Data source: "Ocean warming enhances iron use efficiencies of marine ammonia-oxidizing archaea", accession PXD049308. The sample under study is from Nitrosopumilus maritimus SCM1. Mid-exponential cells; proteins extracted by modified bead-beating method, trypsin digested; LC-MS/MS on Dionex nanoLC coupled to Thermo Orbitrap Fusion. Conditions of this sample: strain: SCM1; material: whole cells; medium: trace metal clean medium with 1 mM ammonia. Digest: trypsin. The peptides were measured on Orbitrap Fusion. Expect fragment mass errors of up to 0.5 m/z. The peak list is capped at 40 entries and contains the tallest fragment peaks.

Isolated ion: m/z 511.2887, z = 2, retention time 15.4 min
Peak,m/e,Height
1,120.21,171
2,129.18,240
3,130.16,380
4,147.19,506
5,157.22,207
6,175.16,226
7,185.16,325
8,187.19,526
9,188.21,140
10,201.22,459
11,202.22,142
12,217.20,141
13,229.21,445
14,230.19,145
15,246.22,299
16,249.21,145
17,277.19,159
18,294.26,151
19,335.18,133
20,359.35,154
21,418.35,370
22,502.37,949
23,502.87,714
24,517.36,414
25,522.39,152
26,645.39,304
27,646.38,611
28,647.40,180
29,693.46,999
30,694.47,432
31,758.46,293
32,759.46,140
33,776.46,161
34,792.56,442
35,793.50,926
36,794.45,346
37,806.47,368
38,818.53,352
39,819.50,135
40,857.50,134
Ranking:
  QTVGNYLVK (secure)
Error: +2.4 ppm | Matched intensity: 37% | Cleavages seen: 6 of 8 | Protein: Tyrosine--tRNA ligase (Nmar_1751, A9A2X0) | Residues: 317-325 | Measured neutral mass: 1020.563 Da
Peak identities: 693.46 [y6]; 502.37 [precursor-H2O++]; 147.19 [y1]; 792.56 [y7]; 694.47 [y6 iso1]; 645.39 [b6-H2O]; 246.22 [y2]; 758.46 [b7-H2O]; 129.18 [y1-H2O]; 776.46 [b7]; 359.35 [y3]; 522.39 [y4]; 857.50 [b8-H2O]